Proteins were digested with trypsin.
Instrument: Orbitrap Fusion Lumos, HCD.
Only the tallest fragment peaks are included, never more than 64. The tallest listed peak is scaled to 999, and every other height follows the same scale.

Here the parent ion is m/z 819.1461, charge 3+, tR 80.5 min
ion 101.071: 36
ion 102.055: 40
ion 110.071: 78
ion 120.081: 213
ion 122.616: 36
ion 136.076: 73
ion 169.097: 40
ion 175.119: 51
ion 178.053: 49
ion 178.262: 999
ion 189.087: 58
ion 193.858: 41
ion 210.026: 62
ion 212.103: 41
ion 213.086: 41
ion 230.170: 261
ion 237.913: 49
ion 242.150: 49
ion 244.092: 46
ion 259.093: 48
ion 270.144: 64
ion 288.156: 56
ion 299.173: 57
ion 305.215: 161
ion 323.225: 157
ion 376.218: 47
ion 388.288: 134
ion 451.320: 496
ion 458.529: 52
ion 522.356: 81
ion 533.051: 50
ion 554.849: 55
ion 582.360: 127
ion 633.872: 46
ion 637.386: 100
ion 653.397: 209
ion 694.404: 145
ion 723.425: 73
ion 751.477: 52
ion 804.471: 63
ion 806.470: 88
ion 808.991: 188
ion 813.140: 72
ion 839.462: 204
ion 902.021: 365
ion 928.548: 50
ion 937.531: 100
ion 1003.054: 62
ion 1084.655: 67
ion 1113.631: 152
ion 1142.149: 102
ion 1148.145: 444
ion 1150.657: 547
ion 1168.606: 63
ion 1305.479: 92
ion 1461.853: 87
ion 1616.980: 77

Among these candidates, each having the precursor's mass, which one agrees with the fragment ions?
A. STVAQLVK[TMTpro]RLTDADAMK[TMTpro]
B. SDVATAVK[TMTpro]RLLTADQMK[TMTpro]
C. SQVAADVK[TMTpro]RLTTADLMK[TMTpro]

A, sequence STVAQLVK[TMTpro]RLTDADAMK[TMTpro]. b and y ions matched to peaks: 15 for A, 4 for B and 4 for C.

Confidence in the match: 99%
Explained peaks: 101.071 = Q immonium, 189.087 = b2, 270.144 = b3-H2O, 288.156 = b3, 299.173 = internal VAQ, 305.215 = intact tag, 451.320 = y1, 582.360 = y2, 653.397 = y3, 723.425 = y14+++, 751.477 = b11++, 808.991 = b12++, 813.140 = parent-H2O+++, 839.462 = y5, 902.021 = b14++, 928.548 = y11++, 937.531 = b15++, 1003.054 = b16++, 1084.655 = y14++, 1168.606 = y8, 1616.980 = b12